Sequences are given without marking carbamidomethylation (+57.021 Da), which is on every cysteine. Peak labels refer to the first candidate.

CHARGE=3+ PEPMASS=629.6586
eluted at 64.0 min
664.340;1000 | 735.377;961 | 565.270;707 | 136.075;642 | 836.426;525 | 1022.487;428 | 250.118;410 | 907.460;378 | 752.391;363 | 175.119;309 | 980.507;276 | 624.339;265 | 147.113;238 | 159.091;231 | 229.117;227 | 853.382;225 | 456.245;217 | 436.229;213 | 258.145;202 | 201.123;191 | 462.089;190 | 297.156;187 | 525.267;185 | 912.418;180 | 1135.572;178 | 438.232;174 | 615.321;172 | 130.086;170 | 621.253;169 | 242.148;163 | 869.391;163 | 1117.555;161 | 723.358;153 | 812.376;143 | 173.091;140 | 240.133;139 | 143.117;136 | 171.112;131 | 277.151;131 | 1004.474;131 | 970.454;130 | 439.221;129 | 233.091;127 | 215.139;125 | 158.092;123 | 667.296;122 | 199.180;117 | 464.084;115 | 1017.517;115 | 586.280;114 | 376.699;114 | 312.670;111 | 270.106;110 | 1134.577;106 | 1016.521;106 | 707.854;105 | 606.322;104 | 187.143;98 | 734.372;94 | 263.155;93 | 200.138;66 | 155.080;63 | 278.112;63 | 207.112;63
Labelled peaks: internal-AV-CO = 143.117, internal-AT-H2O = 155.080, y1-NH3+ = 158.092, internal-AV = 171.112, internal-AT = 173.091, y1+ = 175.119, internal-LD-CO = 201.123, internal-LD = 229.117, b2-H2O+ = 240.133, internal-QL = 242.148, b2+ = 258.145, b5++ = 277.151, internal-PAQ = 297.156, b6++ = 312.670, b7++ = 376.699, y3+ = 436.229, b4-H2O+ = 438.232, b4-NH3+ = 439.221, b4+ = 456.245, internal-PAQLD = 525.267, y4+ = 565.270, b6-H2O+ = 606.322, b6+ = 624.339, y5+ = 664.340, y13-NH3++ = 707.854, y6+ = 735.377, b7+ = 752.391, y7+ = 836.426, y8+ = 907.460, b9+ = 980.507, y9-H2O+ = 1004.474, y9+ = 1022.487, y10-H2O+ = 1117.555, b11-H2O+ = 1134.577, y10+ = 1135.572
Candidate: [+42.0106]-SKPTPAQLDATAVENFR
How sure: almost certain
Monoisotopic mass: 1885.9534 Da
Explained intensity: 65%
Cleavages seen: 13 of 16
Neutral mass: 1885.954 Da
Residues the ladder does not order: S1-K2, P3-T4, N15-F16

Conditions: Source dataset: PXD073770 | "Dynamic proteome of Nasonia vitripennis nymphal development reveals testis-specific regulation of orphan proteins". Source species: Nasonia vitripennis. Proteolysis: trypsin. Instrument | Q Exactive HF.